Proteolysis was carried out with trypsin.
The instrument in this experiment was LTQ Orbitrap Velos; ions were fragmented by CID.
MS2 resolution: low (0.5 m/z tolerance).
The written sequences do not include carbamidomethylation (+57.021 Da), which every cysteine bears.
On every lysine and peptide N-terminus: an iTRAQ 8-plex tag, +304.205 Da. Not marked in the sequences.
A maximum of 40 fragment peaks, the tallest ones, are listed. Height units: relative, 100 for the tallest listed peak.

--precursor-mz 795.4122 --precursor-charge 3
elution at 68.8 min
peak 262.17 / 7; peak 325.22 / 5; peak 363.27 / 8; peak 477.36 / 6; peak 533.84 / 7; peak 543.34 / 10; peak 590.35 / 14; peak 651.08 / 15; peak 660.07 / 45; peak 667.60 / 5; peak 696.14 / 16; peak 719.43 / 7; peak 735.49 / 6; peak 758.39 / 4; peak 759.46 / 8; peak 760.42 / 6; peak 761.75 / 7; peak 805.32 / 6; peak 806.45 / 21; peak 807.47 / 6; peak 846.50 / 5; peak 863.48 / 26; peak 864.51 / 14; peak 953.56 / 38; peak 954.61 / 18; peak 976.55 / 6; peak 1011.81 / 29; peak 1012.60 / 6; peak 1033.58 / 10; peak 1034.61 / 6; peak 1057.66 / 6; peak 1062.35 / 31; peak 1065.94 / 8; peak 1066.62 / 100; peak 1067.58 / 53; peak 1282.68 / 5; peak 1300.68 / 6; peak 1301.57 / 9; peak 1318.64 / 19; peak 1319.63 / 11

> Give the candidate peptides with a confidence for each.
ESDVAFIPTSGLSGENLTSR
Confidence: 99%
Other possibilities: none close

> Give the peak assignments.
262.17 is y2, 363.27 is y3, 477.36 is b6++, 533.84 is b7++, 590.35 is y5, 651.08 is y13-H2O++, 660.07 is y13++, 667.60 is b10-H2O++, 696.14 is b11-H2O++, 719.43 is y6, 735.49 is b4, 758.39 is y7-H2O, 759.46 is y7-NH3, 761.75 is b12++, 806.45 is b5, 807.47 is b5 iso1, 846.50 is y8-NH3, 863.48 is y8, 864.51 is y8 iso1, 953.56 is b6, 954.61 is b6 iso1, 976.55 is y9, 1011.81 is b17++, 1033.58 is y10, 1034.61 is y10 iso1, 1062.35 is b18++, 1066.62 is b7, 1067.58 is b7 iso1, 1300.68 is y13-H2O, 1318.64 is y13, 1319.63 is y13 iso1

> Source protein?
HBS1-like protein (Hbs1l, Q6AXM7, Rattus norvegicus), residues 431 to 450.